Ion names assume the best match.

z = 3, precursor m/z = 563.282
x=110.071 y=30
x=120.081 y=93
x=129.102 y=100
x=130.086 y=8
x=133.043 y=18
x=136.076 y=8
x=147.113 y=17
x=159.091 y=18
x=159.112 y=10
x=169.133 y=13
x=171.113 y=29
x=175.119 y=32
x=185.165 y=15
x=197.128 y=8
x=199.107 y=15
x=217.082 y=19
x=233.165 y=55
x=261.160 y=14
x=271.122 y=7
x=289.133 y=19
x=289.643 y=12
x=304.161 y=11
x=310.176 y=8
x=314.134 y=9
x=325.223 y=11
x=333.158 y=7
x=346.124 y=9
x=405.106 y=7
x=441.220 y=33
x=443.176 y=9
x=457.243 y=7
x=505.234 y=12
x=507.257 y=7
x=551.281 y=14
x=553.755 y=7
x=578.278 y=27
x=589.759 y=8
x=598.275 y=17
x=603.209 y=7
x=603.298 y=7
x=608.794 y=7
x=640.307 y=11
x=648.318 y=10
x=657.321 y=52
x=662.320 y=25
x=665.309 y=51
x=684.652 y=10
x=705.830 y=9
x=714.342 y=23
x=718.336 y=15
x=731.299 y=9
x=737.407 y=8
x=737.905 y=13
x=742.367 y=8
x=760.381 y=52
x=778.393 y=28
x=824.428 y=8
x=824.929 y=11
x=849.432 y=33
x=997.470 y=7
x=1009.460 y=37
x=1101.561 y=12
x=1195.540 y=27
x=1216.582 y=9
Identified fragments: 120.08 imm. F; 129.10 y_1-H2O; 130.09 y_1-NH3; 136.08 imm. Y; 147.11 y_1; 233.17 a_2; 261.16 b_2; 310.18 y_2; 457.24 y_3; 551.28 y_9 2+; 608.79 y_10 2+; 648.32 y_11-H2O 2+; 657.32 y_11 2+; 705.83 y_12-NH3 2+; 714.34 y_12 2+; 1101.56 y_9; 1216.58 y_10
Ranked matches:
  FLNPDGSEKKDFYK | firm
PTMs: none | Calculated mass: 1686.8253 Da | Explained intensity: 36% | Bond coverage: 7 of 13 | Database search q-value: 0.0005 | Species: Homo sapiens

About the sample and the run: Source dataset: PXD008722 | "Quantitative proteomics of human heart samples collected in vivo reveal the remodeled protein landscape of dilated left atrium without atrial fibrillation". The sample comes from Homo sapiens. Conditions of this sample: material: right atrium biopsy; clinical group: mitral valve regurgitation; fraction: 4. The peptides result from digestion with trypsin. Measured on Q Exactive (HCD).